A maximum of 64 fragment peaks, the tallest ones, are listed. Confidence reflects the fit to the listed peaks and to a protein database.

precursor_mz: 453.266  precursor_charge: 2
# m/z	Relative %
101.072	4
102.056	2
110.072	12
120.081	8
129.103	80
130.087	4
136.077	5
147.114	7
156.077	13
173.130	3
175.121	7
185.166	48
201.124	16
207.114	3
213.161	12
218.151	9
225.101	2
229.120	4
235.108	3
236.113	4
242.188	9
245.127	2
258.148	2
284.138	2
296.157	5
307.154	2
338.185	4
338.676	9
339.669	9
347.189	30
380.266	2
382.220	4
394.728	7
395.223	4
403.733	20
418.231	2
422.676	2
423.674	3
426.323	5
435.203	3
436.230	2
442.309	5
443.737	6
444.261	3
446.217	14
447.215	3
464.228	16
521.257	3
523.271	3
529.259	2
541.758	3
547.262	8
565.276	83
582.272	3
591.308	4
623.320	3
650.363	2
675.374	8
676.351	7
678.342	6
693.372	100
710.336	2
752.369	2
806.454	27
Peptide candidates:
- VLKTW[Oxidation]SR [75%]
- something unlisted [25%]
Observed mass: 904.517 Da
Explained peaks: 175.121 [y1], 185.166 [a2], 213.161 [b2], 242.188 [int LK], 245.127 [y2-NH3], 338.185 [y5-H2O^2], 338.676 [y5-NH3^2], 347.189 [y5^2], 394.728 [y6-H2O^2], 395.223 [y6-NH3^2], 403.733 [y6^2], 442.309 [b4], 444.261 [precursor-H2O^2], 446.217 [y3-H2O], 464.228 [y3], 547.262 [y4-H2O], 565.276 [y4], 676.351 [y5-NH3], 693.372 [y5], 806.454 [y6]

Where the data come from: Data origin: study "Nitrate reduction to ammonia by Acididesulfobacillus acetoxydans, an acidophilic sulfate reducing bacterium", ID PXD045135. Source species: Acididesulfobacillus acetoxydans. Sample details: strain: DSM 29876; material: cells; medium: anoxic basal medium with glycerol and yeast extract; time: mid-exponential phase; treatment: nitrate as electron acceptor (20 mM nitrate). Proteins were digested with trypsin. MS2 spectra: HCD, acquired on Orbitrap Exploris 480.